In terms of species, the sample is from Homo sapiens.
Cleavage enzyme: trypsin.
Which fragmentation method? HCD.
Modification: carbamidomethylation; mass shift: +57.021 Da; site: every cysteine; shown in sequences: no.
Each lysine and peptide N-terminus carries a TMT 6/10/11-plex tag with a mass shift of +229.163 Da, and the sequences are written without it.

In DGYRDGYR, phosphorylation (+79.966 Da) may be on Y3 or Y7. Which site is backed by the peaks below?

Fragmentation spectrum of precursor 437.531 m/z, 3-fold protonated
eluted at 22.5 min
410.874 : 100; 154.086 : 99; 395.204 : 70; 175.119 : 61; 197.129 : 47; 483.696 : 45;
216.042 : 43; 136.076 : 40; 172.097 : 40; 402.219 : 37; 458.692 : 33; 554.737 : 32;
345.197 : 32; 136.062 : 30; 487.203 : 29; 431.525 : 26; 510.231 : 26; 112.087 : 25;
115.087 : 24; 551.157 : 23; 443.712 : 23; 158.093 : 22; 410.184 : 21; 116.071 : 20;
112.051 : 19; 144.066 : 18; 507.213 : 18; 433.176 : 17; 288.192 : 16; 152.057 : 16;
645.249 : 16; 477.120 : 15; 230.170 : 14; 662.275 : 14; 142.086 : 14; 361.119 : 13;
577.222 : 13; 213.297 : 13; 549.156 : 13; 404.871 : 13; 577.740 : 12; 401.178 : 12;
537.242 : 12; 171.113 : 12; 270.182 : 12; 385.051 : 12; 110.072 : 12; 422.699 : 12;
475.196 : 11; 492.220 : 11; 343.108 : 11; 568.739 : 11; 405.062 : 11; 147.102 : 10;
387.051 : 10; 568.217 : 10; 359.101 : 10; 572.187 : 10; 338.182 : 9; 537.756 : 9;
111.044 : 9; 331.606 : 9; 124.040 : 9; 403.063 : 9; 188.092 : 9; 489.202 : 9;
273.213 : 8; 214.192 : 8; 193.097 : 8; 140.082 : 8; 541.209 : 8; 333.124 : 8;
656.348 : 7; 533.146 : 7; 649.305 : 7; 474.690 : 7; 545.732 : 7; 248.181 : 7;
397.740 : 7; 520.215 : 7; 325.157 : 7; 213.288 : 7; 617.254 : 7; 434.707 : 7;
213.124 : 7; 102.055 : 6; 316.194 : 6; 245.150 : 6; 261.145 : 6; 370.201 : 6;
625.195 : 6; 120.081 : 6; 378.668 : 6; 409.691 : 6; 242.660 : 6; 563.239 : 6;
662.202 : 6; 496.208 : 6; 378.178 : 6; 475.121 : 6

Compatible with y3+ at 395.204, b5++ at 458.692 and b6++ at 487.203: Y3. Not compatible: Y7. The peptide is DGY(ph)RDGYR; the site is Y3.

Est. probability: 0.99
Peak identities:
395.204	y3+
175.119	y1+
483.696	y7++
216.042	immonium Y(ph)
136.076	immonium Y
402.219	b2+
458.692	b5++
345.197	b1+
487.203	b6++
431.525	precursor-H2O+++
510.231	y4+
112.087	immonium R-NH3
158.093	y1-NH3+
645.249	b3+
230.170	cleaved tag
404.871	precursor-H3PO4+++
401.178	b4++
492.220	y4-H2O+
568.739	b7++
572.187	internal GY(ph)RD
338.182	y2+
649.305	y5-NH3+
474.690	y7-H2O++
325.157	y5-NH3++
617.254	a3+
378.178	y3-NH3+